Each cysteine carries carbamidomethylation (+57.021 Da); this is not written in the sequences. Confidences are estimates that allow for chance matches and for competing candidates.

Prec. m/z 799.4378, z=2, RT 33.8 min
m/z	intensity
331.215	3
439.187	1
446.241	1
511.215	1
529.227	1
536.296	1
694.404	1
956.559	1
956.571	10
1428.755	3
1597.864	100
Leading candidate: IGELGGDGGLIAVDRR (confidence 0.90)
Mods: none; Elemental formula: C67H116N22O23; Monoisotopic mass: 1596.8584 Da; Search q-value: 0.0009; Protein's organism: Caulobacter vibrioides; Measured neutral mass: 1596.861 Da; Residues the ladder does not order: I1-G6, G8-V13
Peak labels:
parent: 1597.86
y2: 331.22
y9: 956.56
y10 2+: 536.30
y3: 446.24

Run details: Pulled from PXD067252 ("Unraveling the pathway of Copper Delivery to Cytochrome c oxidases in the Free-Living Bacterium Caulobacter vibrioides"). Taxonomy: Caulobacter vibrioides NA1000. Recorded for this sample: strain: NA1000; material: whole cells. Digestion was done with trypsin. Instrument used: timsTOF Pro.